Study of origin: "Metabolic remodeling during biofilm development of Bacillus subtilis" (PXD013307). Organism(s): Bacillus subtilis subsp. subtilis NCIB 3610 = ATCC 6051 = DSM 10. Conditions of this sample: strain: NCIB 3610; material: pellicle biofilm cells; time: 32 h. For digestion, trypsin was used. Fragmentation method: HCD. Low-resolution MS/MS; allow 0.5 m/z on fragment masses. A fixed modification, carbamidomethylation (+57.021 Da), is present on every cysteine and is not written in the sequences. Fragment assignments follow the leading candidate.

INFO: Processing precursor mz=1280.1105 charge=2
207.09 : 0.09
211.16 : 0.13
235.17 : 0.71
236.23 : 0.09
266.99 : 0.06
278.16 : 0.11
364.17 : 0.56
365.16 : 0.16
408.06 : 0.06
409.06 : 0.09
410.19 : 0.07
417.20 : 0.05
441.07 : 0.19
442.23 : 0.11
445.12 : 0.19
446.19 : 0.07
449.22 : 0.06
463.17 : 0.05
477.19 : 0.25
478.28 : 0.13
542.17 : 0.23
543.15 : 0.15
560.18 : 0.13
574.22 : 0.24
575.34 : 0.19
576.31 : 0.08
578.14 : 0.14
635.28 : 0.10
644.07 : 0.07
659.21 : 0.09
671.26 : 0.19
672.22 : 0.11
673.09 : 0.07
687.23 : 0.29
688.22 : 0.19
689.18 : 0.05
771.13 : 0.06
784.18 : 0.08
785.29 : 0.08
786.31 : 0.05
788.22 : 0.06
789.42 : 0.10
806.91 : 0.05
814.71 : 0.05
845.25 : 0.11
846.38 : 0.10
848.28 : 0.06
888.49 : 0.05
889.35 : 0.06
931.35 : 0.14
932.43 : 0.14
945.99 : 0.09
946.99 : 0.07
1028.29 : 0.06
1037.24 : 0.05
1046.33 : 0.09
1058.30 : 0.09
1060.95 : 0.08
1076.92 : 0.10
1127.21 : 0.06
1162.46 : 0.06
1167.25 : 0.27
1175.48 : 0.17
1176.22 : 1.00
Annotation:
- y2 +MK, 278.16
- y3 +Y, 441.07
- y4 +T, 542.17
- y5 +E, 671.26
- y6 +I, 784.18
- y7 +F, 931.35
- y8 +D, 1046.33
- b2 +PL, 211.16
- b4 +PH, 445.12
- b5 +E, 574.22
- b6 +I, 687.23
- b7 +T, 788.22
- b8 +G, 845.25
- y8-18, 1028.29
- a4, 417.20
- a6, 659.21
- b4 M+1, 446.19
- y5 M+1, 672.22
Rank 1: PLPHEITGPDNDLNDFIETYMK
Posterior probability: 99%
Also possible: nothing close
Elemental formula: C114H171N27O38S | Calculated mass: 2558.1999 Da | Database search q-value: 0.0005 | Source protein: Uncharacterized protein YukJ (yukJ, C0SPB1) | Species: Bacillus subtilis | Neutral mass: 2558.206 Da